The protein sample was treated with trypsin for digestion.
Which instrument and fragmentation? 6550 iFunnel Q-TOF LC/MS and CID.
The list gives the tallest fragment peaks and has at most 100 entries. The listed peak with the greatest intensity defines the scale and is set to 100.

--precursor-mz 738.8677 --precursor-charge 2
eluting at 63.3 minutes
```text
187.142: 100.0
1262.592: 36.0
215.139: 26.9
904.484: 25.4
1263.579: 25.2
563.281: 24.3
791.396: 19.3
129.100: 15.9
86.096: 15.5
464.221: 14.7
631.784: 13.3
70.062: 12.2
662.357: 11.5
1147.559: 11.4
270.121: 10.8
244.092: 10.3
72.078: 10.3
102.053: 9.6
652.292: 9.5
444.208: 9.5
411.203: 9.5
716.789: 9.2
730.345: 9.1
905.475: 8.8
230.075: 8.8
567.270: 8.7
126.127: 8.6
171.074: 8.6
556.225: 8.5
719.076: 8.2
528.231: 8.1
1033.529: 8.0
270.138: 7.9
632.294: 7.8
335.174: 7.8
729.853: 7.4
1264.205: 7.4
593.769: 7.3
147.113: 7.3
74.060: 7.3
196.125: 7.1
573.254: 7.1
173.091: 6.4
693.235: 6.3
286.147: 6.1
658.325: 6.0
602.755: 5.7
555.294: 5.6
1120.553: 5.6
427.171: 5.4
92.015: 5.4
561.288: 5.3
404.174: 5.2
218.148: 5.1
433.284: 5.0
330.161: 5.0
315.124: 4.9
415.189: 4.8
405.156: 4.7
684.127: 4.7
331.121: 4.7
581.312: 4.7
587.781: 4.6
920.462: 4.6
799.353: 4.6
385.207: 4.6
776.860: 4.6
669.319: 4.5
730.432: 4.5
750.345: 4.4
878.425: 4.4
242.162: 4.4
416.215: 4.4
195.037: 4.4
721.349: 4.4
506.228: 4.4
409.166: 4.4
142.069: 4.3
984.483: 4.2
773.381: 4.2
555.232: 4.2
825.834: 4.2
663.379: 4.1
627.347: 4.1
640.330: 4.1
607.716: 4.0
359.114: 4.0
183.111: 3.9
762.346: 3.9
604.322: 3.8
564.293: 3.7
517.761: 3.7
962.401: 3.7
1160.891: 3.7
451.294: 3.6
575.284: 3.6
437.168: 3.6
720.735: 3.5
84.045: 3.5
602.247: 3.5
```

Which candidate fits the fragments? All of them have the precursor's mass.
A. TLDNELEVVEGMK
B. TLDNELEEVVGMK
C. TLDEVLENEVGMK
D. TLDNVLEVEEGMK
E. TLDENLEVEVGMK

Answer: A, TLDNELEVVEGMK.

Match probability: 99%
Labelled peaks: a2 = 187.142 | y11 = 1262.592 | b2 = 215.139 | y8 = 904.484 | y5 = 563.281 | y7 = 791.396 | imm(L/I) = 86.096 | y4 = 464.221 | y6 = 662.357 | y10 = 1147.559 | internal-NE = 244.092 | imm(V) = 72.078 | b4 = 444.208 | precursor-NH3++ = 730.345 | internal-DN = 230.075 | b5-NH3 = 556.225 | y9 = 1033.529 | y3 = 335.174 | precursor-H2O++ = 729.853 | y1 = 147.113 | a1 = 74.060 | b5 = 573.254 | b3 = 330.161 | internal-VVEG = 385.207 | b6-NH3 = 669.319 | a4 = 416.215 | y7-H2O = 773.381 | b5-H2O = 555.232 | imm(E-H2O) = 84.045